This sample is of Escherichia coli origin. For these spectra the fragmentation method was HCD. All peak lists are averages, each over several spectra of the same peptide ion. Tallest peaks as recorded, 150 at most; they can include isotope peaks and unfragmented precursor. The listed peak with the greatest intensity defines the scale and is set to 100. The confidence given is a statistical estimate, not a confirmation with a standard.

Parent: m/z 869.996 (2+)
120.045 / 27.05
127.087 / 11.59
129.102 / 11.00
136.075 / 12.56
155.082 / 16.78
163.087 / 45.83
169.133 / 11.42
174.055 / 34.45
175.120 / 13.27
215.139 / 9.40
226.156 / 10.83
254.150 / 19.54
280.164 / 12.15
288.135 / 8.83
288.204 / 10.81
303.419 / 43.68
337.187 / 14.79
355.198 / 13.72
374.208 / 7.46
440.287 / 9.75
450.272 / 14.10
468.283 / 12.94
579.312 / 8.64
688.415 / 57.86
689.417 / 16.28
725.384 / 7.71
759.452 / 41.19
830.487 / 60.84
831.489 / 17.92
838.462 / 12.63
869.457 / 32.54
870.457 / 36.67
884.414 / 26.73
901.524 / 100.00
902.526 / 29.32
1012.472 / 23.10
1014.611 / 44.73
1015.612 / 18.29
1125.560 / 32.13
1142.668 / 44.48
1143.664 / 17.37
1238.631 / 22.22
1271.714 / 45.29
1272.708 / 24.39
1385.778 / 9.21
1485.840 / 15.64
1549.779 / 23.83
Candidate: GPVTLEQLAAAPW[Trp->Kynurenin]ILR
Confidence: almost certain, 99%
Alternative assignments: none
Molecular formula: C80H131N21O22 | Theoretical neutral mass: 1737.9778 Da | Share of listed intensity explained: 64% | Bonds covered: 12 of 15 | From protein: Uncharacterized HTH-type transcriptional regulator YeiE (yeiE, P0ACR4) | Taxon: Escherichia coli | Stretches of unproven order: G1-P2, P12-I14
Assigned peaks: a2 (127.09) | b2 (155.08) | y1 (175.12) | internal-TL (215.14) | a3 (226.16) | b3 (254.15) | internal-PW[Trp->Kynurenin] (288.14) | y2 (288.20) | b4-H2O (337.19) | b4 (355.20) | a5 (440.29) | b5-H2O (450.27) | b5 (468.28) | b6-H2O (579.31) | y5 (688.42) | y5 iso1 (689.42) | b7 (725.38) | y6 (759.45) | y7 (830.49) | y7 iso1 (831.49) | b8 (838.46) | y8 (901.52) | y8 iso1 (902.53) | y9 (1014.61) | y9 iso1 (1015.61) | y10 (1142.67) | y10 iso1 (1143.66) | y11 (1271.71) | y11 iso1 (1272.71) | y13 (1485.84)